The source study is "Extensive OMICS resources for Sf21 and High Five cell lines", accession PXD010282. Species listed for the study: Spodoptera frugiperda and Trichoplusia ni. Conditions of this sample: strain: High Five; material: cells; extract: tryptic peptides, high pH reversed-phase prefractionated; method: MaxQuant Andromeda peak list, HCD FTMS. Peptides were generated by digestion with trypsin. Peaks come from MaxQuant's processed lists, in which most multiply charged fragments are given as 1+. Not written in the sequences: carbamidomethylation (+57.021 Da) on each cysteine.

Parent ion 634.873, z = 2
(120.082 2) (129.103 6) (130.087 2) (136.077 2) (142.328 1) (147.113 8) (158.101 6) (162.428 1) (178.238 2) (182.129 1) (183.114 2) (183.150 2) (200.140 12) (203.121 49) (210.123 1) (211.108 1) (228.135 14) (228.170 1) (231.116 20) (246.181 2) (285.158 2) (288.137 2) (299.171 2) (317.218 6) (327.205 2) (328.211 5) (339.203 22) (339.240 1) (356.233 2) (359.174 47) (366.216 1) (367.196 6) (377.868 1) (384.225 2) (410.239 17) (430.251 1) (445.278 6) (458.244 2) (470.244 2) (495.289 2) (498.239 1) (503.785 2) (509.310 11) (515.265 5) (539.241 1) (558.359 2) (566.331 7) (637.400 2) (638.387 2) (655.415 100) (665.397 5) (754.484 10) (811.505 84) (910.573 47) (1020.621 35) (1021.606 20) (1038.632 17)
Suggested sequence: MVQVGVPLQAVK
How sure: 99%
Other contenders: none
Modified residues: none; Calculated mass: 1267.7322 Da; Cleavages seen: 10 of 11; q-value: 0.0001; Order taken from the database: M1-V2
What each peak is: {"147.11": "y1", "246.18": "y2", "317.22": "y3", "445.28": "y4", "558.36": "y5", "655.42": "y6", "328.21": "y6++", "754.48": "y7", "811.51": "y8", "910.57": "y9", "1038.63": "y10", "231.12": "b2", "359.17": "b3", "458.24": "b4", "515.27": "b5", "129.10": "y1-H2O", "130.09": "y1-NH3", "228.17": "y2-H2O", "638.39": "y6-NH3", "1021.61": "y10-NH3", "498.24": "b5-NH3", "203.12": "a2", "430.25": "a4", "200.14": "int. VQ-CO", "228.14": "int. VQ", "285.16": "int. QVG", "299.17": "int. QAV", "327.21": "int. VQV", "339.20": "int. PLQ", "384.23": "int. VQVG", "410.24": "int. PLQA", "509.31": "int. PLQAV"}